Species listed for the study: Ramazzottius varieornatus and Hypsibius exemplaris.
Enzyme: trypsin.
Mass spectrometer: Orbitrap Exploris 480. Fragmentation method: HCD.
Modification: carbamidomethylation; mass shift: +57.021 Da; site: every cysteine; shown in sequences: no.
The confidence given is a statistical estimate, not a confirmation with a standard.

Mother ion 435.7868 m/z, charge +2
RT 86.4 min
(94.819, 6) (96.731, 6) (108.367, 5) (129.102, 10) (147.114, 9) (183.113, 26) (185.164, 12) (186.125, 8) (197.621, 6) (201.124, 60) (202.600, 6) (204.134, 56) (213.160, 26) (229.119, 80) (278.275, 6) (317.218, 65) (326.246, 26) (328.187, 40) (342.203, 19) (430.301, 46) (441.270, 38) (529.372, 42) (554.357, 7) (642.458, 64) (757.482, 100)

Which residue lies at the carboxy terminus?
K, lysine.

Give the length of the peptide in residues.
8 residues long.

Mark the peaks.
y1 at 147.114, y2 at 204.134, y3 at 317.218, y4 at 430.301, y5 at 529.372, y6 at 642.458, y7 at 757.482, b2 at 229.119, b3 at 342.203, b4 at 441.270, b5 at 554.357, y1-H2O at 129.102, y2-H2O at 186.125, a2 at 201.124, internal LV-CO at 185.164, internal LV at 213.160, internal LVI at 326.246, internal DLV at 328.187

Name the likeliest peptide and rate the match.
IDLVILGK - near certain

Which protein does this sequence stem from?
Electron transfer flavoprotein subunit beta (RvY_08680-1, A0A1D1VFW0, Ramazzottius varieornatus), residues 116 to 123; the same sequence is also encoded elsewhere (other genes: 1).

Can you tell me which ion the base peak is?
The m/z 757.482 peak is y7, meaning the last 7 residues (DLVILGK), charge 1+.

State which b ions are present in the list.
b2, b3, b4 and b5.

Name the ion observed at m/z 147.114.
The ion y1 gives the peak at m/z 147.114; it corresponds to the last residue (K), charge 1+.